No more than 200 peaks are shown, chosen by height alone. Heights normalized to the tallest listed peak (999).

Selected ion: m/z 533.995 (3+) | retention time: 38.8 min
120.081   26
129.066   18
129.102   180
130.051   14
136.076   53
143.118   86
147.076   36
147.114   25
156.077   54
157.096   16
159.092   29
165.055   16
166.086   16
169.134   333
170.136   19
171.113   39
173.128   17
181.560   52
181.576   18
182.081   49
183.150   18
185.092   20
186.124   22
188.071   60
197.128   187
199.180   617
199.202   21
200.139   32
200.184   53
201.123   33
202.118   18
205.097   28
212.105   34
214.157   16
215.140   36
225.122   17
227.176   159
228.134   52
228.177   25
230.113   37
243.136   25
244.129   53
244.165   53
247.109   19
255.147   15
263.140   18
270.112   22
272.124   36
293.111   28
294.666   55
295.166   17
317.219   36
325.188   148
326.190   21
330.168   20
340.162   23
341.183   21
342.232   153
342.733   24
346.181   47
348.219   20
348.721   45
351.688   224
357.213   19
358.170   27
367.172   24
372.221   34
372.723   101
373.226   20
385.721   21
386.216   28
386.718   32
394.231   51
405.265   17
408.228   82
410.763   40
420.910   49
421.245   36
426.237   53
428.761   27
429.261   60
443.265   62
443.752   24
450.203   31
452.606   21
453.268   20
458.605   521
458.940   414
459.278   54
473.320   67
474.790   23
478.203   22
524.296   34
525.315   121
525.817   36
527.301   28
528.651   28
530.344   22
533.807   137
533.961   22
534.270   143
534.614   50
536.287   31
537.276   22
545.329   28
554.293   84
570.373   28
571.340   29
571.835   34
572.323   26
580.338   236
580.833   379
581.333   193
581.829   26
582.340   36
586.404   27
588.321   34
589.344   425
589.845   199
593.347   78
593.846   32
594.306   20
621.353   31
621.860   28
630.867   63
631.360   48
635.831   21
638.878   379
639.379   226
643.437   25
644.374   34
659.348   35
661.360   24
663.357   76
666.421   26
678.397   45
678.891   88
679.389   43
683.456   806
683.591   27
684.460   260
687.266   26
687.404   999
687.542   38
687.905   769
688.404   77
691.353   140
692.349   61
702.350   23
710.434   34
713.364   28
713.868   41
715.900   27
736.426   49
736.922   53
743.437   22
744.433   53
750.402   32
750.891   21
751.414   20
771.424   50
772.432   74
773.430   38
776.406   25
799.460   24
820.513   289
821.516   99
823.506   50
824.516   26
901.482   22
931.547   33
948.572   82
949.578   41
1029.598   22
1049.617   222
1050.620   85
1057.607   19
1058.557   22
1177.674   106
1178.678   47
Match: LIPVQTQHPIRKGL
Estimated confidence: firm
Mods: none
Calculated mass: 1598.9620 Da
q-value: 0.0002
Source protein: Glucose-6-phosphate isomerase (GPI, P06744)
Protein positions: 407-420
Protein's organism: Homo sapiens
Order not shown by the fragments: K12-L14
Annotated peaks:
ion	m/z
internal-PV-CO	169.134
internal-PV-CO isotope	170.136
y2-H2O	171.113
internal-KG	186.124
internal-PV	197.128
a2	199.180
internal-VQ-CO	200.139
a2 isotope	200.184
internal-QT-CO	202.118
internal-QT-H2O	212.105
b2	227.176
internal-VQ	228.134
b2 isotope	228.177
internal-QT	230.113
y3	317.219
internal-PVQ	325.188
internal-PVQ isotope	326.190
internal-QTQ-H2O	340.162
y6^2+	342.232
y6^2+ isotope	342.733
internal-QTQ	358.170
internal-TQH	367.172
y7^2+	410.763
internal-PVQT	426.237
y12^3+	458.605
y12^3+ isotope	458.940
y12^3+ 2nd isotope	459.278
y4	473.320
y8^2+	474.790
y9^2+	525.315
y9^2+ isotope	525.817
internal-PVQTQ	554.293
y10-H2O^2+	580.338
y10-NH3^2+	580.833
y10-NH3^2+ isotope	581.333
y5	586.404
y10^2+	589.344
y10^2+ isotope	589.845
y11^2+	638.878
y11^2+ isotope	639.379
y12-H2O^2+	678.397
y12-NH3^2+	678.891
y12-NH3^2+ isotope	679.389
y6	683.456
y6 isotope	684.460
y12^2+	687.404
y12^2+ isotope	687.905
y12^2+ 2nd isotope	688.404
internal-PVQTQH	691.353
y7	820.513
y7 isotope	821.516
y8-NH3	931.547
y8	948.572
y8 isotope	949.578
y9	1049.617
y9 isotope	1050.620
y10	1177.674
y10 isotope	1178.678

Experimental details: organism=Homo sapiens. The study determines cryo-EM structures of assembled TDP-43 filaments from prefrontal cortex of individuals with type A FTLD-TDP. Mass spectrometry of the sarkosyl-insoluble, pronase-treated filament fraction was used to identify post-translational modifications of assembled TDP-43. The two runs are STAGE-tip fractions of chymotryptic digests; there is no control group. Proteins were digested with chymotrypsin. MS instrument: Orbitrap Eclipse | fragmentation: HCD.